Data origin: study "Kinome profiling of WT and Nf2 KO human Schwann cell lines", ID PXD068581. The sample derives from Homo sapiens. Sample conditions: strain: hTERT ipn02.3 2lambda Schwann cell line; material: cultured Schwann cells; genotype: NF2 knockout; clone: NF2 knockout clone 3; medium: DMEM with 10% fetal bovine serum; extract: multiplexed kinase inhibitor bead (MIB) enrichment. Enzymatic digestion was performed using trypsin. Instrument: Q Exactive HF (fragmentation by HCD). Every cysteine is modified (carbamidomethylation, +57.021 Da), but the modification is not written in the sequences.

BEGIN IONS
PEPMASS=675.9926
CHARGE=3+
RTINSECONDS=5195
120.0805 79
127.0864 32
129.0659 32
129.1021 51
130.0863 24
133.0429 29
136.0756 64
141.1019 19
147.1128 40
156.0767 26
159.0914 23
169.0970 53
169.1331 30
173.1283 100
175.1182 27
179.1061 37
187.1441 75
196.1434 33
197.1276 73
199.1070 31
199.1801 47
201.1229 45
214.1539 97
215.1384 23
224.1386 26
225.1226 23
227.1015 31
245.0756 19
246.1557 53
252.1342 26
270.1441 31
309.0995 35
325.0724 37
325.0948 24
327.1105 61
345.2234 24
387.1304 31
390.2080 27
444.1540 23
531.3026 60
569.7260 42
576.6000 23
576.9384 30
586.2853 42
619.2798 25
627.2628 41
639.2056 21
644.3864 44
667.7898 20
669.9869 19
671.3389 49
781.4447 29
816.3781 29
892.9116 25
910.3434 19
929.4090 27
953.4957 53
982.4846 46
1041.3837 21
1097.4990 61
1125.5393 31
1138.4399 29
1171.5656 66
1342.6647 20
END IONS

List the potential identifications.
QIGPCEGISMGDHLWVAR
P(correct): 0.99

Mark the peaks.
a(2) at 214.1539 | y(10) at 1171.5656 | y(4) at 531.3026 | y(8) at 953.4957 | y(2) at 246.1557 | y(12)(2+) at 671.3389 | y(5) at 644.3864 | y(10)(2+) at 586.2853 | int PCE at 387.1304 | y(15)(3+) isotope at 576.9384 | imm. C(cam) at 133.0429 | y(6) at 781.4447 | y(1) at 175.1182 | b(2)-18 at 224.1386 | y(16)(2+) at 892.9116 | y(3) at 345.2234 | y(15)(3+) at 576.6000 | int GPCE at 444.1540 | b(2)-17 at 225.1226 | imm. W at 159.0914 | precursor-18(3+) at 669.9869